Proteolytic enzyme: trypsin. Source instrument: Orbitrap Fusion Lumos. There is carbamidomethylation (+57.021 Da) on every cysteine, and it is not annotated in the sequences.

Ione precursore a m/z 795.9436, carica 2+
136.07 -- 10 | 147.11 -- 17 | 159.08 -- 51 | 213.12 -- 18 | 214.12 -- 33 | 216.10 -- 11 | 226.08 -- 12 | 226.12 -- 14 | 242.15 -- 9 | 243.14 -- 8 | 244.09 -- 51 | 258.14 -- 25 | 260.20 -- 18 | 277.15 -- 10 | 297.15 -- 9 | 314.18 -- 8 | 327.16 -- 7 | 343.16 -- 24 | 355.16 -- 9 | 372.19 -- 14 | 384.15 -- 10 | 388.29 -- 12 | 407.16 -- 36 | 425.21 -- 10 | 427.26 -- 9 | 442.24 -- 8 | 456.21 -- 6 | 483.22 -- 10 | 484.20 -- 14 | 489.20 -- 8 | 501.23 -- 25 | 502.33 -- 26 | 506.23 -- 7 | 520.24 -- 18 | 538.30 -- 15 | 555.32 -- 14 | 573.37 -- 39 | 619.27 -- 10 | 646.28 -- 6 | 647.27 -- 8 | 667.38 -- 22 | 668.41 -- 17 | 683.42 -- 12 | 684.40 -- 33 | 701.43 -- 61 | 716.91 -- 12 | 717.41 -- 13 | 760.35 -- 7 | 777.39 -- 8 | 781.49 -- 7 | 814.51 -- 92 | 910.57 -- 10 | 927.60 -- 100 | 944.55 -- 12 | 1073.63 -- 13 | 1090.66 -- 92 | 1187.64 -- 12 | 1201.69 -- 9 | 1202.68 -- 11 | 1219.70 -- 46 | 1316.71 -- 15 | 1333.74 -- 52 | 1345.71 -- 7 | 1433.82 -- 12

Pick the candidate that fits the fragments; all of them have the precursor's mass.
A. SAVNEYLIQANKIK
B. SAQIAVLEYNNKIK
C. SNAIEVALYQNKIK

A. Matches (b and y ions) = 17 for A, 7 for B and 4 for C.

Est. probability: 0.99
Annotation: 147.11 = y_1 +K | 260.20 = y_2 +I | 388.29 = y_3 +K | 502.33 = y_4 +N | 573.37 = y_5 +A | 701.43 = y_6 +Q | 814.51 = y_7 +I | 927.60 = y_8 +L | 1090.66 = y_9 +Y | 1219.70 = y_10 +E | 1333.74 = y_11 +N | 667.38 = y_11(2+) | 716.91 = y_12(2+) +V | 159.08 = b_2 +SA | 258.14 = b_3 +V | 372.19 = b_4 +N | 501.23 = b_5 +E | 684.40 = y_6-17 | 910.57 = y_8-17 | 1073.63 = y_9-17 | 1201.69 = y_10-18 | 1202.68 = y_10-17 | 1316.71 = y_11-17 | 355.16 = b_4-17 | 483.22 = b_5-18 | 484.20 = b_5-17 | 646.28 = b_6-18 | 647.27 = b_6-17 | 760.35 = b_7-17 | 214.12 = internal VN | 216.10 = internal NE-28 | 226.08 = internal NE-18 | 242.15 = internal IQ | 243.14 = internal NK | 244.09 = internal NE | 277.15 = internal YL | 314.18 = internal ANK | 343.16 = internal VNE | 407.16 = internal NEY | 427.26 = internal ANKI | 442.24 = internal QANK | 506.23 = internal VNEY | 520.24 = internal NEYL | 136.07 = imm Y | 717.41 = y_12(2+) iso1